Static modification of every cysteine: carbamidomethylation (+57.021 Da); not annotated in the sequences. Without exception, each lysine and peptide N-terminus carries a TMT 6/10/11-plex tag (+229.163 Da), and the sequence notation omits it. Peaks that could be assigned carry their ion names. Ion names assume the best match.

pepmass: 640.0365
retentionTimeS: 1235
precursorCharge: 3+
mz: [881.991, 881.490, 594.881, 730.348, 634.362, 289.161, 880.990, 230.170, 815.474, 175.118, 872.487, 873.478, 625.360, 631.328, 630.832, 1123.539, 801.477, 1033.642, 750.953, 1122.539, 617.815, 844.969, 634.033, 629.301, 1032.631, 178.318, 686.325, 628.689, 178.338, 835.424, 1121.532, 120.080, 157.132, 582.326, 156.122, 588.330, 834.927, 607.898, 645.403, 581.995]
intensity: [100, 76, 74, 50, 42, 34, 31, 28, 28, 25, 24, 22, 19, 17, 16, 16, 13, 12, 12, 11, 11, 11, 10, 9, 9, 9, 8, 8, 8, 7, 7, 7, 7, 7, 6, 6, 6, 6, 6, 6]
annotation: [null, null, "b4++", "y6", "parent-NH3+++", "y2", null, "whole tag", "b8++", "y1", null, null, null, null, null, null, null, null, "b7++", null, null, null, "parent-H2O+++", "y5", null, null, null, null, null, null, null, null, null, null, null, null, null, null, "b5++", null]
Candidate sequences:
- KEKDTPNENR (high, 99%)
PTMs: only the fixed ones | Chemical formula: C73[13C]12H143N20[15N]3O26 | Calculated monoisotopic mass: 1917.0888 Da | Intensity explained: 40% | Backbone bonds with an ion: 5 of 9 | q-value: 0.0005 | Protein: Polycomb protein SUZ12 (SUZ12, Q15022) | Taxon: Homo sapiens | Observed mass: 1917.088 Da

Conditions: Derived from Homo sapiens. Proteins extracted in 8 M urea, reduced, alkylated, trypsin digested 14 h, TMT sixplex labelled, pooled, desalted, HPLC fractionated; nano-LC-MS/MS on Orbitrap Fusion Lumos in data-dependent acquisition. Experimental condition: material: cultured cells. Enzymatic digestion was performed using trypsin. Instrument and fragmentation method: Orbitrap Fusion Lumos, HCD.